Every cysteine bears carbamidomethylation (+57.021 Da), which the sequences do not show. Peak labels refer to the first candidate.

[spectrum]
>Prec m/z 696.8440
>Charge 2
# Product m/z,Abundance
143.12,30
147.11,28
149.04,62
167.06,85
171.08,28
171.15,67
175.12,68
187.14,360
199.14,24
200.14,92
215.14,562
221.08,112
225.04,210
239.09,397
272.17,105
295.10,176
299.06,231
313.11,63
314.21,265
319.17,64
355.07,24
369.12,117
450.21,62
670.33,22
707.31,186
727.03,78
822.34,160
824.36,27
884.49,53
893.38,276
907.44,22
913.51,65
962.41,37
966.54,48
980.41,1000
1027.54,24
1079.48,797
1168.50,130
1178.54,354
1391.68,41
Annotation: y(1) = 175.12; y(3) = 319.17; y(4) = 450.21; y(6) = 707.31; y(7) = 822.34; y(8) = 893.38; y(9) = 980.41; y(10) = 1079.48; y(11) = 1178.54; b(2) = 215.14; b(3) = 314.21; a(2) = 187.14; internal-VV-CO = 171.15; internal-VV = 199.14
Best match: TLVVSADQEMSGR
P(correct): 99%
Lower-ranked matches: -
Modified residues: none; Calculated mass: 1391.6715 Da; Precursor mass error: +1.4 ppm; Bonds covered: 9 of 12; Protein: Synaptopodin (SYNPO, Q8N3V7); Protein positions: 444-456; Taxon: Homo sapiens; Observed mass: 1391.673 Da

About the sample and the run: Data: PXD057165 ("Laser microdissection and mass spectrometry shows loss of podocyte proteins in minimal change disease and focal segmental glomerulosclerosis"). The material is from Homo sapiens. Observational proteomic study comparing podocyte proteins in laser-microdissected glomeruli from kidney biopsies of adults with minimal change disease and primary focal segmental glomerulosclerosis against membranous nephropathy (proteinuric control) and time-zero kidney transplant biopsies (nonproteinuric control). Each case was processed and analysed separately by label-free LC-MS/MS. Digestion protease: trypsin. The mass spectrometer was Q Exactive.